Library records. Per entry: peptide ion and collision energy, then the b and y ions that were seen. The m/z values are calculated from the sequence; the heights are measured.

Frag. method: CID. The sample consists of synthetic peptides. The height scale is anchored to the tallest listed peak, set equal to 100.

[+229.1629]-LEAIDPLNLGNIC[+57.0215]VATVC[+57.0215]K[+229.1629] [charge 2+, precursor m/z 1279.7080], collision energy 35
```text
376.276|1.0 <y1>
472.297|14.0 <b2>
536.306|10.0 <y2>
543.334|13.0 <b3>
635.375|4.0 <y3>
656.418|13.0 <b4>
736.422|8.0 <y4>
771.445|100.0 <b5>
807.460|10.0 <y5>
868.498|2.0 <b6>
894.489|1.0 <y14++>
906.528|4.0 <y6>
981.582|7.0 <b7>
1066.559|19.0 <y7>
1095.625|9.0 <b8>
1179.643|6.0 <y8>
1208.709|13.0 <b9>
1293.686|3.0 <y9>
1350.707|21.0 <y10>
1379.773|6.0 <b11>
1463.791|9.0 <y11>
1492.857|10.0 <b12>
1577.834|10.0 <y12>
1652.888|4.0 <b13>
1690.918|1.0 <y13>
1751.956|5.0 <b14>
1787.971|95.0 <y14>
1822.993|4.0 <b15>
1902.998|13.0 <y15>
1924.041|2.0 <b16>
```

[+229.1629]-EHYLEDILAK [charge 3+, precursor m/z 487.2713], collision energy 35
```text
248.639|66.7 <b2++>
330.171|66.7 <b3++>
496.272|100.0 <b2>
508.748|66.7 <b6++>
551.301|33.3 <y9++>
688.388|100.0 <y6>
801.472|33.3 <y7>
```

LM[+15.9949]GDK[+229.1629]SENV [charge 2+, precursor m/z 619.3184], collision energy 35
```text
232.129|10.0 <y2>
261.127|10.0 <b2>
318.148|1.0 <b3>
361.172|1.0 <y3>
395.720|6.0 <b5++>
403.234|1.0 <y5++>
433.175|23.0 <b4>
439.236|5.0 <b6++>
448.204|9.0 <y4>
460.748|2.0 <y6++>
489.259|11.0 <y7++>
503.757|44.0 <b7++>
560.779|100.0 <b8++>
562.776|30.0 <y8++>
790.433|23.0 <b5>
805.462|21.0 <y5>
877.465|10.0 <b6>
920.489|6.0 <y6>
977.510|97.0 <y7>
1006.508|27.0 <b7>
```

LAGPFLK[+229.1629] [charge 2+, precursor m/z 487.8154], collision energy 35
```text
185.128|3.0 <b2>
242.150|2.0 <b3>
367.244|50.0 <y4++>
376.276|74.0 <y1>
395.755|100.0 <y5++>
431.273|15.0 <y6++>
599.355|31.0 <b6>
636.428|7.0 <y3>
733.481|4.0 <y4>
790.502|11.0 <y5>
```

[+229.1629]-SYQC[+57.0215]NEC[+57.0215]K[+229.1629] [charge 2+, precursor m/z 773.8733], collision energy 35
```text
317.202|32.9 <b1>
376.276|43.8 <y1>
390.200|8.2 <y4++>
470.215|17.8 <y5++>
480.266|42.5 <b2>
534.244|6.8 <y6++>
536.306|100.0 <y2>
608.324|54.8 <b3>
665.349|30.1 <y3>
779.392|11.0 <y4>
882.398|32.9 <b5>
939.423|78.1 <y5>
1011.440|78.1 <b6>
1067.481|39.7 <y6>
1171.471|23.3 <b7>
1230.544|50.7 <y7>
```

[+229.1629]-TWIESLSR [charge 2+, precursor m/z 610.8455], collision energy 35
```text
175.119|6.0 <y1>
262.151|3.0 <y2>
331.218|23.0 <b1>
375.235|4.0 <y3>
462.267|100.0 <y4>
517.297|24.0 <b2>
591.310|16.0 <y5>
630.381|28.0 <b3>
704.394|22.0 <y6>
759.424|90.0 <b4>
846.456|28.0 <b5>
890.473|48.0 <y7>
959.540|23.0 <b6>
1046.572|28.0 <b7>
```

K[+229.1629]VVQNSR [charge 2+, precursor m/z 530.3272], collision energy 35
```text
175.119|22.0 <y1>
252.630|2.0 <y4++>
262.151|11.0 <y2>
342.734|6.0 <b4++>
376.194|17.0 <y3>
399.755|9.0 <b5++>
443.271|14.0 <b6++>
457.334|99.0 <b2>
504.252|31.0 <y4>
556.402|100.0 <b3>
603.321|22.0 <y5>
684.461|89.0 <b4>
702.389|8.0 <y6>
798.503|38.0 <b5>
885.536|40.0 <b6>
```

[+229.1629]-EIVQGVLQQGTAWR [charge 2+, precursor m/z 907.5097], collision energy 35
```text
359.213|70.0 <b1>
361.198|3.0 <y2>
432.235|8.0 <y3>
472.297|70.0 <b2>
533.283|5.0 <y4>
558.301|2.0 <y10++>
571.365|69.0 <b3>
590.305|24.0 <y5>
622.331|1.0 <y11++>
671.865|10.0 <y12++>
699.424|61.0 <b4>
718.363|27.0 <y6>
728.407|6.0 <y13++>
756.445|50.0 <b5>
846.422|37.0 <y7>
855.514|73.0 <b6>
959.506|57.0 <y8>
968.598|42.0 <b7>
1058.574|16.0 <y9>
1096.656|33.0 <b8>
1115.596|100.0 <y10>
1224.715|17.0 <b9>
1243.654|79.0 <y11>
1281.736|9.0 <b10>
1342.723|72.0 <y12>
1382.784|7.0 <b11>
1453.821|8.0 <b12>
1455.807|36.0 <y13>
1639.901|12.0 <b13>
```

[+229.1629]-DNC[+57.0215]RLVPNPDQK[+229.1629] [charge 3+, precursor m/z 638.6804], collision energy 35
```text
345.197|16.0 <b1>
358.711|7.0 <y4++>
376.276|20.0 <y1>
388.190|9.0 <b4++>
415.732|1.0 <y5++>
444.732|6.0 <b5++>
459.240|5.0 <b2>
464.258|10.0 <y6++>
494.266|15.0 <b6++>
504.334|47.0 <y2>
513.793|3.0 <y7++>
542.792|5.0 <b7++>
570.335|4.0 <y8++>
599.814|22.0 <b8++>
619.361|15.0 <y3>
648.385|4.0 <y9++>
705.854|100.0 <b10++>
716.414|25.0 <y4>
728.401|4.0 <y10++>
769.883|6.0 <b11++>
775.372|3.0 <b4>
785.422|26.0 <y11++>
830.457|5.0 <y5>
927.510|18.0 <y6>
987.524|9.0 <b6>
1026.578|2.0 <y7>
1139.662|1.0 <y8>
1198.620|2.0 <b8>
1410.700|2.0 <b10>
```